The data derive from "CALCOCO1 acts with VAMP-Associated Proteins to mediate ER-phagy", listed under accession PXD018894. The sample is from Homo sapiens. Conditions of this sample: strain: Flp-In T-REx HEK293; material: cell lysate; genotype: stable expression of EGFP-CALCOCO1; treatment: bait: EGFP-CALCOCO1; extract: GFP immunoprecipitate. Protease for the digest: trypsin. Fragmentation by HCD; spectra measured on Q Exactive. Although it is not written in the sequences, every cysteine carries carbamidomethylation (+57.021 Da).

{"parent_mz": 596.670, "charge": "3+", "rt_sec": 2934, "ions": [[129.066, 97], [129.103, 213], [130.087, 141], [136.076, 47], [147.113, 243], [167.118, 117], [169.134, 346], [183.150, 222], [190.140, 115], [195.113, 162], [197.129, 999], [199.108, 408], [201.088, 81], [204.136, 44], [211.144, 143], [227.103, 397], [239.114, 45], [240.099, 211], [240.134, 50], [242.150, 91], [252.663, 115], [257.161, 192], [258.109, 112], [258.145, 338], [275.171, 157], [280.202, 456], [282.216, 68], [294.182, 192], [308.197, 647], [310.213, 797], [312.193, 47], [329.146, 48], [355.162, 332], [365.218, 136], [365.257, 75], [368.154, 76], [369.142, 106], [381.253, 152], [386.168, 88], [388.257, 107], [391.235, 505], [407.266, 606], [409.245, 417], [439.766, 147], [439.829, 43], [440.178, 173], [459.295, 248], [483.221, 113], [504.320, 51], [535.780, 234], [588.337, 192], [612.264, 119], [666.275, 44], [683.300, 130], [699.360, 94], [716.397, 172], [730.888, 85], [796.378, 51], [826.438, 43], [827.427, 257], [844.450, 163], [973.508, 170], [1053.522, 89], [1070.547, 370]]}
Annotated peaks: y(1)-H2O 129.103, y(1)-NH3 130.087, y(1) 147.113, int. PP-CO 167.118, a(2) 169.134, int. LP-CO 183.150, int. PP 195.113, b(2) 197.129, int. TP 199.108, int. EA 201.088, int. LP 211.144, int. PE 227.103, int. EQ-H2O 240.099, int. LQ 242.150, y(2)-H2O 257.161, int. EQ 258.109, y(2)-NH3 258.145, y(2) 275.171, a(3) 282.216, int. PLT-H2O 294.182, int. LPP 308.197, b(3) 310.213, int. PLT 312.193, int. QEA 329.146, int. PEQ 355.162, int. GLPP 365.218, int. EQQ 386.168, y(3) 388.257, b(4) 407.266, int. PPLT 409.245, y(4) 459.295, int. PEQQ 483.221, b(5) 504.320, y(9) 2+ 535.780, y(5) 588.337, int. PEQQE 612.264, int. PEQQEA 683.300, y(6) 716.397, y(13)-H2O 2+ 730.888, y(7)-H2O 826.438, y(7)-NH3 827.427, y(7) 844.450, y(8) 973.508, y(9)-NH3 1053.522, y(9) 1070.547
Proposed peptide: [Delta:H(2)C(2)]-LGLPPLTPEQQEALQK
Match confidence: 90%
Other contenders: -
Mods: an acetaldehyde adduct on the N-terminus; Calculated mass: 1786.9829 Da; Explained intensity: 81%; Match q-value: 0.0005; Protein match: Poly(U)-binding-splicing factor PUF60 (PUF60, Q9UHX1); Neutral mass: 1786.988 Da; Stretches of unproven order: L1-G2, L6-T7